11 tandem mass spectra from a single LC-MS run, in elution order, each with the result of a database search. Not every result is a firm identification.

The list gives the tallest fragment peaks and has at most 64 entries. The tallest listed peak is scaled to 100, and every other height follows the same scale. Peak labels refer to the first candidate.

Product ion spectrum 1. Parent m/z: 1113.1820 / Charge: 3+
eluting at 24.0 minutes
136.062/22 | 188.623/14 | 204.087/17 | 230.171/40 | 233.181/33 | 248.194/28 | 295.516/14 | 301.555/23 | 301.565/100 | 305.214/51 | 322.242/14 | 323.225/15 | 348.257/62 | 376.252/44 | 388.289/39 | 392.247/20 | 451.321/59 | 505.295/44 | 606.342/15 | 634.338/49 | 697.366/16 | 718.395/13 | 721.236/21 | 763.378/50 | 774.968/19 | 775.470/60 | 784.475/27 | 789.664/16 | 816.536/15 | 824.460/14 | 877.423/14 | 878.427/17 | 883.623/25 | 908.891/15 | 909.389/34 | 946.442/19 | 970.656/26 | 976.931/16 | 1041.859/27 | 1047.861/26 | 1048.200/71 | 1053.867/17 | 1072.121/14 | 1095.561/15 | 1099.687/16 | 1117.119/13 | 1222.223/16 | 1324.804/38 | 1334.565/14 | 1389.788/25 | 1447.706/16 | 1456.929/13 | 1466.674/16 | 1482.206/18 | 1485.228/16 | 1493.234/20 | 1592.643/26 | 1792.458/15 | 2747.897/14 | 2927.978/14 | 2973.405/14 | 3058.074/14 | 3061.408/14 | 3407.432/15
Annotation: 451.32 [y1 +K[+304.2071]], 883.62 [y2 +K[+304.2071]], 970.66 [y3 +S], 1324.80 [y6 +PQE], 824.46 [y8(2+) +RS[+79.9663]], 376.25 [b1 +[+304.2071]-A], 505.30 [b2 +E], 634.34 [b3 +E], 763.38 [b4 +E], 877.42 [b6 +GG], 775.47 [y8-98(2+)], 946.44 [b7-98], 1592.64 [b13-98], 348.26 [a1], 606.34 [a3], 305.21 [intact tag]
Top candidate: [+304.2071]-AEEEGGS[+79.9663]EEEGSDRS[+79.9663]PQESK[+304.2071]K[+304.2071]
ID confidence: 80%
Could also be: [+304.2071]-AEEEGGSEEEGS[+79.9663]DRS[+79.9663]PQESK[+304.2071]K[+304.2071], 15%
Localization is not certain.
Source protein: Neurofilament medium polypeptide (Nefm, P08553); Location: 709-729; Neutral mass: 3336.524 Da

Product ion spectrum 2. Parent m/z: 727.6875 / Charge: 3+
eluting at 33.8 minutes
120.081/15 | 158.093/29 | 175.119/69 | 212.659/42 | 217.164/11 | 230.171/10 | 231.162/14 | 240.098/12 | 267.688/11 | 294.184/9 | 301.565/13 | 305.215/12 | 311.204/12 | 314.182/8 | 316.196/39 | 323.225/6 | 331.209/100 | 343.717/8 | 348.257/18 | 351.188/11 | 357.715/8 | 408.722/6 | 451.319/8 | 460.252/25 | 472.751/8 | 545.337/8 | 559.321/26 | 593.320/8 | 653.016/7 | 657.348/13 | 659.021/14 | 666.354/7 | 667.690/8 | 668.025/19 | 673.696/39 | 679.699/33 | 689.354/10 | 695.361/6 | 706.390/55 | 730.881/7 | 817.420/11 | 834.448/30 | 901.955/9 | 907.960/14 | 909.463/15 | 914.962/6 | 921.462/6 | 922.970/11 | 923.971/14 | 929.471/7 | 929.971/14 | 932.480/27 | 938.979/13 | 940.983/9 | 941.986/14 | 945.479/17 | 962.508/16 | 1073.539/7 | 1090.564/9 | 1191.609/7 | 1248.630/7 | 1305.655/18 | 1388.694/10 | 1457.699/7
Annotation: 175.12 [y1 +R], 331.21 [y3 +GV], 460.25 [y4 +E], 559.32 [y5 +V], 706.39 [y6 +F], 834.45 [y7 +Q], 962.51 [y8 +Q], 1090.56 [y9 +Q], 1191.61 [y10 +T], 1248.63 [y11 +G], 1305.66 [y12 +G], 231.16 [b1(2+) +[+304.2071]-R], 158.09 [y1-17], 314.18 [y3-17], 817.42 [y7-17], 408.72 [y7-18(2+)], 945.48 [y8-17], 472.75 [y8-18(2+)], 1073.54 [y9-17], 1388.69 [y13-64], 545.34 [b2-17], 316.20 [b3-98(2+)], 120.08 [immonium F], 305.22 [intact tag]
Top candidate: [+304.2071]-RTS[+79.9663]M[+15.9949]GGTQQQFVEGVR
ID confidence: 90%
Could also be: [+304.2071]-RT[+79.9663]SM[+15.9949]GGTQQQFVEGVR, 5%
Localization is not certain.
Explained intensity: 51%; Source protein: Catenin beta-1 (Ctnnb1, Q02248); Location: 550-565; Neutral mass: 2180.041 Da; Order not fixed by the main ion series: T2-M4, G14-V15

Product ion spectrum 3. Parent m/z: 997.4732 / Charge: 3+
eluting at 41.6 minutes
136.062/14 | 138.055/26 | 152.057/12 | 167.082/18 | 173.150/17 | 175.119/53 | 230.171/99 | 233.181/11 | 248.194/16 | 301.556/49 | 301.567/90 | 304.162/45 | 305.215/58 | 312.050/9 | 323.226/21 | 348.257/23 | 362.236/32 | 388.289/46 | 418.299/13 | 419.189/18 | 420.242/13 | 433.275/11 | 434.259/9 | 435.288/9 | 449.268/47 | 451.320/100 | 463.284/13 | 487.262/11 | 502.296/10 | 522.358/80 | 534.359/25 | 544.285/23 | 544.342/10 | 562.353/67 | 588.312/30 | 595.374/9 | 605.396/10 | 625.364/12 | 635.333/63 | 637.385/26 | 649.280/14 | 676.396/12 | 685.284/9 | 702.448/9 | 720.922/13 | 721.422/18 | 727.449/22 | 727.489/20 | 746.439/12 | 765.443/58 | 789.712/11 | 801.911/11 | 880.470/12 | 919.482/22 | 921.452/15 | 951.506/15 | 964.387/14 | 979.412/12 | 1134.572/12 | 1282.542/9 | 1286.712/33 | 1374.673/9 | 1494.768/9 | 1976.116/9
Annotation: 451.32 [y1 +K[+304.2071]], 522.36 [y2 +A], 637.39 [y3 +D], 765.44 [y5 +GA], 880.47 [y6 +D], 951.51 [y7 +A], 720.92 [y9(2+) +GK[+304.2071]], 362.24 [b1 +[+304.2071]-G], 463.28 [b2 +T], 635.33 [b4 +GD], 502.30 [b3-18], 435.29 [a2], 676.40 [internal DGK[+304.2071]A], 305.22 [intact tag], 721.42 [y9(2+) isotope]
Top candidate: [+304.2071]-GTGDC[+58.0055]S[+79.9663]DEEVDGK[+304.2071]ADGADAK[+304.2071]
ID confidence: 90%
Could also be: none found
Source protein: Myosin-9 (Myh9, Q8VDD5); Location: 1938-1957; Neutral mass: 2989.398 Da

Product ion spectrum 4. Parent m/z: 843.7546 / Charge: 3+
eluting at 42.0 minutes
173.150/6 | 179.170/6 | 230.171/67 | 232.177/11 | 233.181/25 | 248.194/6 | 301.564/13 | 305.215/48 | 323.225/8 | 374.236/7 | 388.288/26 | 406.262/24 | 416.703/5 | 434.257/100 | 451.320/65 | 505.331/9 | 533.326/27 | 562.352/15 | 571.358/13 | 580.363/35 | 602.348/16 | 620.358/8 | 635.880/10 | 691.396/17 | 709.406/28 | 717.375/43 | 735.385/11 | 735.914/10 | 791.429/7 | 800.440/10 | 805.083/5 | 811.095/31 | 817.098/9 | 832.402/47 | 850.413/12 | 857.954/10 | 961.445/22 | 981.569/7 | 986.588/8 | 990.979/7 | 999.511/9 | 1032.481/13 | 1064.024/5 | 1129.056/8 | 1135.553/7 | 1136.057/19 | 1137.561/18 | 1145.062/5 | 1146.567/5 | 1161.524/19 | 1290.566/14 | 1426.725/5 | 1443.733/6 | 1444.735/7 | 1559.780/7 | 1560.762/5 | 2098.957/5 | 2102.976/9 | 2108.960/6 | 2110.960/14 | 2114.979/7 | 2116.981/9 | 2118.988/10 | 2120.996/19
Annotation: 451.32 [y1 +K[+304.2071]], 580.36 [y2 +E], 709.41 [y3 +E], 571.36 [y4(2+) +K[+304.2071]], 635.88 [y5(2+) +E], 735.91 [y7(2+) +AE], 800.44 [y8(2+) +E], 857.95 [y9(2+) +D], 434.26 [b1 +[+304.2071]-E], 533.33 [b2 +V], 562.35 [y2-18], 691.40 [y3-18], 791.43 [y8-18(2+)], 999.51 [y12-98(2+)], 602.35 [b3-98], 717.38 [b4-98], 832.40 [b5-98], 961.45 [b6-98], 1032.48 [b7-98], 1161.52 [b8-98], 1290.57 [b9-98], 990.98 [b12-98(2+)], 406.26 [a1], 505.33 [a2], 811.10 [precursor-98(3+)], 305.22 [intact tag]
Top candidate: [+304.2071]-EVS[+79.9663]DDEAEEK[+304.2071]EEK[+304.2071]
ID confidence: 99%
Could also be: none found
Explained intensity: 61%; Source protein: Heat shock protein HSP 90-alpha (Hsp90aa1, P07901); Location: 229-241; Neutral mass: 2528.242 Da; Order not fixed by the main ion series: S3-D4, A7-E8

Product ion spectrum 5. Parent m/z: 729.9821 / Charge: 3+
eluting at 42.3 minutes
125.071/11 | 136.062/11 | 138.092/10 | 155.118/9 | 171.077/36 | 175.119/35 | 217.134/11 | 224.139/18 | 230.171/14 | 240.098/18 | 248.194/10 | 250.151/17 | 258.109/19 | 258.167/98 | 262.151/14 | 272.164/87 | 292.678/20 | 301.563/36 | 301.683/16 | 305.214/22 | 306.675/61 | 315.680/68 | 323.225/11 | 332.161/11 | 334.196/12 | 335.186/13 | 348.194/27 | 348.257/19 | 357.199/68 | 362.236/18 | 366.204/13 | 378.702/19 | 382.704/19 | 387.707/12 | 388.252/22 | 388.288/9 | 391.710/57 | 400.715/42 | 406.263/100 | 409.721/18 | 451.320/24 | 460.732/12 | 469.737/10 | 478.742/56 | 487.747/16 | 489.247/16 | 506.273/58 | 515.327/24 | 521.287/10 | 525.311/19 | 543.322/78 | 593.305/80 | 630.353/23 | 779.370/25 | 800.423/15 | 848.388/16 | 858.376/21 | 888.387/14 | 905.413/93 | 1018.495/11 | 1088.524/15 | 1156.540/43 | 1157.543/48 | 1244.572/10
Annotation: 175.12 [y1 +R], 262.15 [y2 +S], 506.27 [y4 +PF], 593.31 [y5 +S], 779.37 [y7 +GE], 406.26 [b1 +[+304.2071]-T], 543.32 [b2 +H], 272.16 [b2(2+)], 630.35 [b3 +S], 315.68 [b3(2+)], 489.25 [y4-17], 848.39 [y8-98], 905.41 [y9-98], 1018.50 [y10-98], 525.31 [b2-18], 306.68 [b3-18(2+)], 357.20 [b4-98(2+)], 800.42 [b5-98], 400.72 [b5-98(2+)], 487.75 [b7-98(2+)], 515.33 [a2], 332.16 [internal SPF], 305.21 [intact tag]
Top candidate: [+304.2071]-THST[+79.9663]SSSIGS[+79.9663]GESPFSR
ID confidence: 40%
Could also be: [+304.2071]-THSTSSS[+79.9663]IGS[+79.9663]GESPFSR, 25%; [+304.2071]-THSTS[+79.9663]SSIGS[+79.9663]GESPFSR, 20%; [+304.2071]-THSTSS[+79.9663]SIGS[+79.9663]GESPFSR, 10%
Localization is not certain.
Source protein: Protein NDRG3 (Ndrg3, Q9QYF9); Location: 329-345; Neutral mass: 2186.924 Da

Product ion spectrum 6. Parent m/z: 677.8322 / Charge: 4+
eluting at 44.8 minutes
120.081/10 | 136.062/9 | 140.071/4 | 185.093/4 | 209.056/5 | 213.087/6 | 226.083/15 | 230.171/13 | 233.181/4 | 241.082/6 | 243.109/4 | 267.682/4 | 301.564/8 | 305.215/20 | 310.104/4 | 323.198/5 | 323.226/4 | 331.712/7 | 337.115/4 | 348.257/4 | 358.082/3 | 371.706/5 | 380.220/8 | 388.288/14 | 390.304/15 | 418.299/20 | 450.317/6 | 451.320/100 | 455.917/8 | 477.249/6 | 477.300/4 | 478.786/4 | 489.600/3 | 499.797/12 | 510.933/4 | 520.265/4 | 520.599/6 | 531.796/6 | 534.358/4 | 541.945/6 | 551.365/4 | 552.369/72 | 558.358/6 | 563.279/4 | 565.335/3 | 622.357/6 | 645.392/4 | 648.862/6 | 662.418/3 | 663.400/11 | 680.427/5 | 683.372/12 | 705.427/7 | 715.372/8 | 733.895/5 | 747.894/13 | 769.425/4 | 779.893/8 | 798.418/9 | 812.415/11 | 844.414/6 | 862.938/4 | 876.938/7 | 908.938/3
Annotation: 451.32 [y1 +K[+304.2071]], 552.37 [y2 +T], 680.43 [y3 +Q], 418.30 [b1 +[+304.2071]-I], 565.34 [b2 +M[+15.9949]], 622.36 [b3 +G], 769.43 [b4 +F], 531.80 [b6(2+) +HR], 534.36 [y2-18], 267.68 [y2-18(2+)], 662.42 [y3-18], 663.40 [y3-17], 331.71 [y3-18(2+)], 558.36 [b3-64], 705.43 [b4-64], 715.37 [b11-98(2+)], 779.89 [b12-98(2+)], 844.41 [b13-98(2+)], 908.94 [b14-98(2+)], 390.30 [a1], 243.11 [internal NQ], 120.08 [immonium F], 305.22 [intact tag]
Top candidate: [+304.2071]-IM[+15.9949]GFHRPGS[+79.9663]GSEEENQTK[+304.2071]
ID confidence: 50%
Could also be: [+304.2071]-IM[+15.9949]GFHRPGSGS[+79.9663]EEENQTK[+304.2071], 45%
Localization is not certain.
Source protein: Guided entry of tail-anchored proteins factor CAMLG (Camlg, P49070); Location: 45-62; Neutral mass: 2707.300 Da

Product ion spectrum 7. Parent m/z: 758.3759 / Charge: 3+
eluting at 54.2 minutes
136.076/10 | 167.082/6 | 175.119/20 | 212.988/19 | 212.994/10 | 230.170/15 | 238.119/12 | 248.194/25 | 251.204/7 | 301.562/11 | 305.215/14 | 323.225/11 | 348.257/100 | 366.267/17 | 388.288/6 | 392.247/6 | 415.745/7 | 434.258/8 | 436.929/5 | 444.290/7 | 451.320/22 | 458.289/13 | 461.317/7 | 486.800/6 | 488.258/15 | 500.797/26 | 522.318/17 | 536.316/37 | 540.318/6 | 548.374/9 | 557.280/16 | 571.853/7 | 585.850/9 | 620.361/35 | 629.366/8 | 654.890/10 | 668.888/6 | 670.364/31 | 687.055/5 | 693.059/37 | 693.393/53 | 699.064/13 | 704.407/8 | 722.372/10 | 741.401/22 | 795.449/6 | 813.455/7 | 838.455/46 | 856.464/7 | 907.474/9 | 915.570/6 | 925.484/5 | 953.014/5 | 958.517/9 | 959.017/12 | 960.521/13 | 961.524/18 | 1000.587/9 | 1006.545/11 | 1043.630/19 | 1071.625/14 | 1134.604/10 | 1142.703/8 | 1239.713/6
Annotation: 175.12 [y1 +R], 488.26 [y5], 461.32 [b1 +[+304.2071]-R], 415.75 [b6(2+)], 1000.59 [b8 +LG], 500.80 [b8(2+)], 1071.63 [b9 +A], 536.32 [b9(2+)], 585.85 [b10(2+) +V], 557.28 [y6-98], 670.36 [y7-98], 741.40 [y8-98], 838.46 [y9-98], 813.46 [b6-17], 1239.71 [b11-98], 620.36 [b11-98(2+)], 668.89 [b12-98(2+)], 704.41 [b13-98(2+)], 1043.63 [a9], 305.22 [intact tag]
Top candidate: [+304.2071]-RPAGGSLGAVS[+79.9663]PALS[+79.9663]GGQAR
ID confidence: 99%
Could also be: none found
Explained intensity: 37%; Source protein: Ras-related protein Rab-12 (Rab12, P35283); Location: 10-29; Neutral mass: 2272.106 Da; Order not fixed by the main ion series: P2-S6, L7-G8, S11-S15, G16-A19

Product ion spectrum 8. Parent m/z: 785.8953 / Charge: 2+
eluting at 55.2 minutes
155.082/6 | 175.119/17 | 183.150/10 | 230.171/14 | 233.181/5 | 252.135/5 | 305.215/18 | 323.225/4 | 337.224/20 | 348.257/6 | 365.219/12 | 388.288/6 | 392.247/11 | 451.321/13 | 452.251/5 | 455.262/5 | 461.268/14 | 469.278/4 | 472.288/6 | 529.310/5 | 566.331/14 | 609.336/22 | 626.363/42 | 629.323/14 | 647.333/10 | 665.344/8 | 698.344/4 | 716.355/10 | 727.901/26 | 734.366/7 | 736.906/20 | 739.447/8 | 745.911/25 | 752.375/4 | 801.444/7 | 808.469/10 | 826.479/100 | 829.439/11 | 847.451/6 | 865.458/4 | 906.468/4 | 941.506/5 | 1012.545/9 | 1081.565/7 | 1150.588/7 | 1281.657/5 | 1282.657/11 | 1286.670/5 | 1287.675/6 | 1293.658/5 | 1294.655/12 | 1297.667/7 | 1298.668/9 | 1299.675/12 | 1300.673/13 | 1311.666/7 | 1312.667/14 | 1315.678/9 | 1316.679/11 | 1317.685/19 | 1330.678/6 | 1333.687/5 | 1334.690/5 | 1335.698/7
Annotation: 175.12 [y1 +R], 472.29 [y4 +PIS], 529.31 [y5 +G], 626.36 [y6 +P], 739.45 [y7 +L], 826.48 [y8 +S], 941.51 [y9 +D], 1012.55 [y10 +A], 392.25 [b1 +[+304.2071]-S], 455.26 [y4-17], 609.34 [y6-17], 808.47 [y8-18], 1081.57 [y11-98], 461.27 [b2-98], 647.33 [b4-98], 734.37 [b5-98], 847.45 [b6-98], 736.91 [precursor-98(2+)], 155.08 [internal PG], 252.14 [internal PGP], 365.22 [internal LPGP], 452.25 [internal PGPIS], 305.22 [intact tag]
Top candidate: [+304.2071]-SS[+79.9663]ADSLPGPISR
ID confidence: 98%
Could also be: none found
Explained intensity: 48%; Source protein: Nuclear receptor coactivator 5 (Ncoa5, Q91W39); Location: 377-388; Neutral mass: 1569.776 Da; Order not fixed by the main ion series: P9-S11

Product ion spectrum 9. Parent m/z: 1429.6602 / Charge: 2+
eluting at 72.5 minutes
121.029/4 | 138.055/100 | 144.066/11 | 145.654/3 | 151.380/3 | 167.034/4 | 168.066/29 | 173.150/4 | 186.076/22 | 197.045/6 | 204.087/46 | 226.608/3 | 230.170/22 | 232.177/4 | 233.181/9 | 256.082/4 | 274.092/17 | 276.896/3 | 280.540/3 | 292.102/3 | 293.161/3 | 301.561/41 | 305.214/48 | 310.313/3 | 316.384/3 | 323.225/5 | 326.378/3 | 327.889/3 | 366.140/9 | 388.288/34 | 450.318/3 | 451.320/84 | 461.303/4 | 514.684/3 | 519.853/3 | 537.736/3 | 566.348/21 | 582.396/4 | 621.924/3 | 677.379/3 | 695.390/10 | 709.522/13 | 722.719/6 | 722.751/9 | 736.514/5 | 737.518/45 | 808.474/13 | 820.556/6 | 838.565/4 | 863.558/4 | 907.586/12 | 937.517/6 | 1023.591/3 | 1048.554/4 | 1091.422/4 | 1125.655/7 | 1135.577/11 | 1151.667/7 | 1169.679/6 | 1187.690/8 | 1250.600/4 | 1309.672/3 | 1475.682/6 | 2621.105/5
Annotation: 451.32 [y1 +K[+304.2071]], 566.35 [y2 +D], 695.39 [y3 +E], 808.47 [y4 +L], 937.52 [y5 +E], 737.52 [b1 +[+304.2071]-K[+304.2071]], 838.57 [b2 +T], 677.38 [y3-18], 1048.55 [y6-18], 1135.58 [y7-98], 1250.60 [y8-98], 820.56 [b2-18], 907.59 [b3-98], 1169.68 [b5-98], 709.52 [a1], 305.21 [intact tag]
Top candidate: [+304.2071]-K[+304.2071]TS[+79.9663]FDENDS[+79.9663]EELEDK[+304.2071]
ID confidence: 95%
Could also be: none found
Explained intensity: 37%; Source protein: Eukaryotic translation initiation factor 5B (Eif5b, Q05D44); Location: 106-120; Neutral mass: 2857.306 Da; Order not fixed by the main ion series: S3-E10

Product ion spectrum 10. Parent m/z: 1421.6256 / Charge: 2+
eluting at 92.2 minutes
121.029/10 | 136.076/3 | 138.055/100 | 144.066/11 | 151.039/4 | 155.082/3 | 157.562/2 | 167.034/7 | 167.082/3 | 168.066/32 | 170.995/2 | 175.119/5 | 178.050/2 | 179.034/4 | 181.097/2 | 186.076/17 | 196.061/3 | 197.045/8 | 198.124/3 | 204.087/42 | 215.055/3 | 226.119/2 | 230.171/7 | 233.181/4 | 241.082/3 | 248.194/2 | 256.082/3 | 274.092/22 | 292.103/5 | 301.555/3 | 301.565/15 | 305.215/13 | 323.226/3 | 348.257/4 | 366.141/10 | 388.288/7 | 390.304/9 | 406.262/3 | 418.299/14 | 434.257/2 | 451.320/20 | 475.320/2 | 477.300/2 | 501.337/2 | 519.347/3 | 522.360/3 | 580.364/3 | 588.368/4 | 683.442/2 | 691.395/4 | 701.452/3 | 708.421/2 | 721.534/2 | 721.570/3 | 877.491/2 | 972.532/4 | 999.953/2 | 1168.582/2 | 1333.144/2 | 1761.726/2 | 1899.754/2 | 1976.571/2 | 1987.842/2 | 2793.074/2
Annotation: 451.32 [y1 +K[+304.2071]], 580.36 [y2 +E], 708.42 [y3 +Q], 972.53 [y5 +TY], 418.30 [b1 +[+304.2071]-L], 519.35 [b2 +T], 691.40 [y3-17], 501.34 [b2-18], 588.37 [b3-98], 701.45 [b4-98], 390.30 [a1], 136.08 [immonium Y], 305.22 [intact tag]
Top candidate: [+304.2071]-LTS[+79.9663]IGSDEDEET[+79.9663]ETYQEK[+304.2071]
ID confidence: 55%
Could also be: [+304.2071]-LTS[+79.9663]IGS[+79.9663]DEDEETETYQEK[+304.2071], 20%; [+304.2071]-LTSIGS[+79.9663]DEDEET[+79.9663]ETYQEK[+304.2071], 15%
Localization is not certain.
Neutral mass: 2841.237 Da

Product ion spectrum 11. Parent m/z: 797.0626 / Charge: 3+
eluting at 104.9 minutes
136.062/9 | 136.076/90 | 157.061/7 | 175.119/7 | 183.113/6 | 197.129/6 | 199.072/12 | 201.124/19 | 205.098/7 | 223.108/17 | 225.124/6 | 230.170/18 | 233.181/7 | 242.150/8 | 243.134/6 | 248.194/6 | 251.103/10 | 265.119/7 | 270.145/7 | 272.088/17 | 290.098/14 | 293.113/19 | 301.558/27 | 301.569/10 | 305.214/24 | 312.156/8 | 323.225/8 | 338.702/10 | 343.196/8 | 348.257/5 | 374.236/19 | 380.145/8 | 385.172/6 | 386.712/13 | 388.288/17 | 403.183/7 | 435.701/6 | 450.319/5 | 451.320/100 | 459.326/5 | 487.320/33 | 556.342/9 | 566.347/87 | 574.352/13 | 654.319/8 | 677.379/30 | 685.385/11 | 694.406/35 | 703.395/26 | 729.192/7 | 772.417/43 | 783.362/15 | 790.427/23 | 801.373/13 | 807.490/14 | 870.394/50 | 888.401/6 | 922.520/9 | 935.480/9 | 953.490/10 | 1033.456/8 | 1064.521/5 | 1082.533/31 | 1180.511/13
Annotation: 451.32 [y1 +K[+304.2071]], 566.35 [y2 +D], 694.41 [y3 +Q], 807.49 [y4 +L], 922.52 [y5 +D], 801.37 [b4], 888.40 [b5 +S], 1180.51 [b7 +YE], 677.38 [y3-17], 338.70 [y3-18(2+)], 487.32 [b2-98], 574.35 [b3-98], 654.32 [b3-18], 703.40 [b4-98], 783.36 [b4-18], 790.43 [b5-98], 870.39 [b5-18], 953.49 [b6-98], 1033.46 [b6-18], 1082.53 [b7-98], 183.11 [internal LS-18], 201.12 [internal LS], 223.11 [internal SY-28], 225.12 [internal EL-18], 242.15 [internal LQ], 243.13 [internal EL], 251.10 [internal SY], 265.12 [internal YE-28], 272.09 [internal SSD-18], 290.10 [internal SSD], 293.11 [internal YE], 380.15 [internal ESY], 403.18 [internal LSSD], 136.08 [immonium Y], 305.21 [intact tag]
Top candidate: [+304.2071]-S[+79.9663]LSESYELSSDLQDK[+304.2071]
ID confidence: 99%
Could also be: none found
Explained intensity: 72%; Source protein: IQ motif and SEC7 domain-containing protein 1 (Iqsec1, Q8R0S2); Location: 104-118; Neutral mass: 2388.166 Da; Order not fixed by the main ion series: S1-E4, Y6-E7, L8-S10

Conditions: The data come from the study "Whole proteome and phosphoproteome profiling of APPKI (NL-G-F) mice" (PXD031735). This one is from Mus musculus. Experimental condition: material: brain. The peptides come from proteins digested with trypsin. The spectra come from Q Exactive HF, and fragmentation was by HCD.